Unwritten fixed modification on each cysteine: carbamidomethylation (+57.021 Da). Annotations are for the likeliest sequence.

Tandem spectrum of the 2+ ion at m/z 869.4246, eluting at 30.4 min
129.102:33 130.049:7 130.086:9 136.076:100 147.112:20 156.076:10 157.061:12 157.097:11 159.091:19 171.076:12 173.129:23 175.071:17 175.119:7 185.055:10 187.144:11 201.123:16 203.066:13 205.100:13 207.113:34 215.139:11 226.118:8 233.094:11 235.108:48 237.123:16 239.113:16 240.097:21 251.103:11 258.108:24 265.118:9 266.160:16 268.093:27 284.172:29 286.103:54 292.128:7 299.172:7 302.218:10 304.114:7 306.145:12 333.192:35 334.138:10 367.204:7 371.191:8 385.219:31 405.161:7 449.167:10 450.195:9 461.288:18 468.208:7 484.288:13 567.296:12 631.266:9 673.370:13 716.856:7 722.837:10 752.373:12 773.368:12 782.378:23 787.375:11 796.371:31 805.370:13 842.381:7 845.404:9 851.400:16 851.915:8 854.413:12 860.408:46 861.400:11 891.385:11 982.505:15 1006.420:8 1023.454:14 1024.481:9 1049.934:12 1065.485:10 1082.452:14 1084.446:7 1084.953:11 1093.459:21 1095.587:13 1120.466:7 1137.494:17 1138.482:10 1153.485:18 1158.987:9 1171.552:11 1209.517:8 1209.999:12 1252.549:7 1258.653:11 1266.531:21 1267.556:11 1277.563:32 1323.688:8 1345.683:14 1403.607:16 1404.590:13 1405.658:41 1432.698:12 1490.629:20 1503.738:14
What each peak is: none
First choice: no confident match

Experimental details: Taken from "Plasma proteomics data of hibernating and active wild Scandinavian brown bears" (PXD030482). The analysed material came from Ursus arctos arctos. Conditions of this sample: material: blood plasma (EDTA); extract: 50K MWCO filter permeate. The protein sample was treated with trypsin for digestion. Fragmentation: HCD; instrument: Q Exactive HF.